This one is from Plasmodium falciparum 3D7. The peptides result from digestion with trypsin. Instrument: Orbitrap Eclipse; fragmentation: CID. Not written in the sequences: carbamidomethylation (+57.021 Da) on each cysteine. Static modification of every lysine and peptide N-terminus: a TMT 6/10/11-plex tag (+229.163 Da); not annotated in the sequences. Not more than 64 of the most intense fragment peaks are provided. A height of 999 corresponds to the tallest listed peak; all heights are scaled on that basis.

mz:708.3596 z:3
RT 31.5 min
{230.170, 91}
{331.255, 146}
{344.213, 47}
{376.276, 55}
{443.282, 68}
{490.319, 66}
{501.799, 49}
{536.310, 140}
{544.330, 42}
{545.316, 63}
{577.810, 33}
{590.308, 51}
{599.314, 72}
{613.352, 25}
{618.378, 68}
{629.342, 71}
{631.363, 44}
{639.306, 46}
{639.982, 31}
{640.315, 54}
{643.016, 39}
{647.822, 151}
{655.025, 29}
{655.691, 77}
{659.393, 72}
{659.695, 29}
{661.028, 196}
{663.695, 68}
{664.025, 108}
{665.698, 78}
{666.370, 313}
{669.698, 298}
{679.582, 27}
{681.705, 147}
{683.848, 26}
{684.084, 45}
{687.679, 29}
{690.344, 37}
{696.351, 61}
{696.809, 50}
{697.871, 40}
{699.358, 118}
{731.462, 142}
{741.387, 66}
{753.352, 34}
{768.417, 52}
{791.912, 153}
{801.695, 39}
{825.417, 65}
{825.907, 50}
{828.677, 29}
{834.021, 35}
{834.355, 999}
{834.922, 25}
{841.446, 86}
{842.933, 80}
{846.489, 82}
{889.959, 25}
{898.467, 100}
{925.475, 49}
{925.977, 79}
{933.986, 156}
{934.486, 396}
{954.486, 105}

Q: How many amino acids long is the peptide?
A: 14 amino acid residues.

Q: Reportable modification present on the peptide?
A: Yes, the following: phosphorylation on S8.

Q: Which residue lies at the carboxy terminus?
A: That is lysine (K).

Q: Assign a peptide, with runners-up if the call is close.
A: NVTSHGES(+79.97)RDIQNK
Conf.: confident, 99%
Lower-ranked matches: nothing close

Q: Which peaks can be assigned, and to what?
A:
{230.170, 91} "intact tag"
{331.255, 146} "unassigned"
{344.213, 47} "b_1"
{376.276, 55} "y_1"
{443.282, 68} "b_2"
{490.319, 66} "y_2"
{501.799, 49} "y_6++"
{536.310, 140} "y_7-H3PO4++"
{544.330, 42} "b_3"
{545.316, 63} "unassigned"
{577.810, 33} "unassigned"
{590.308, 51} "b_9-H3PO4++"
{599.314, 72} "unassigned"
{613.352, 25} "b_4-H2O"
{618.378, 68} "y_3"
{629.342, 71} "y_9-H3PO4++"
{631.363, 44} "b_4"
{639.306, 46} "unassigned"
{639.982, 31} "unassigned"
{640.315, 54} "unassigned"
{643.016, 39} "unassigned"
{647.822, 151} "b_10-H3PO4++"
{655.025, 29} "unassigned"
{655.691, 77} "unassigned"
{659.393, 72} "unassigned"
{659.695, 29} "unassigned"
{661.028, 196} "unassigned"
{663.695, 68} "unassigned"
{664.025, 108} "unassigned"
{665.698, 78} "unassigned"
{666.370, 313} "unassigned"
{669.698, 298} "unassigned"
{679.582, 27} "unassigned"
{681.705, 147} "unassigned"
{683.848, 26} "unassigned"
{684.084, 45} "unassigned"
{687.679, 29} "unassigned"
{690.344, 37} "unassigned"
{696.351, 61} "unassigned"
{696.809, 50} "b_10++"
{697.871, 40} "y_10-H3PO4++"
{699.358, 118} "unassigned"
{731.462, 142} "y_4"
{741.387, 66} "y_11-H3PO4++"
{753.352, 34} "b_11++"
{768.417, 52} "b_5"
{791.912, 153} "y_12-H3PO4++"
{801.695, 39} "unassigned"
{825.417, 65} "b_13-H3PO4++"
{825.907, 50} "unassigned"
{828.677, 29} "unassigned"
{834.021, 35} "unassigned"
{834.355, 999} "unassigned"
{834.922, 25} "unassigned"
{841.446, 86} "y_13-H3PO4++"
{842.933, 80} "unassigned"
{846.489, 82} "y_5"
{889.959, 25} "unassigned"
{898.467, 100} "unassigned"
{925.475, 49} "unassigned"
{925.977, 79} "unassigned"
{933.986, 156} "unassigned"
{934.486, 396} "unassigned"
{954.486, 105} "b_7"

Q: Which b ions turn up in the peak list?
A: b1, b2, b3, b4, b5, b7, b10 and b11.

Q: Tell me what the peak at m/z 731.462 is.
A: The m/z 731.462 peak is y_4, meaning the last 4 residues (IQNK), charge 1+.

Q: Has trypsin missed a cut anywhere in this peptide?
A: Cleavage did not occur after R9; the total is 1.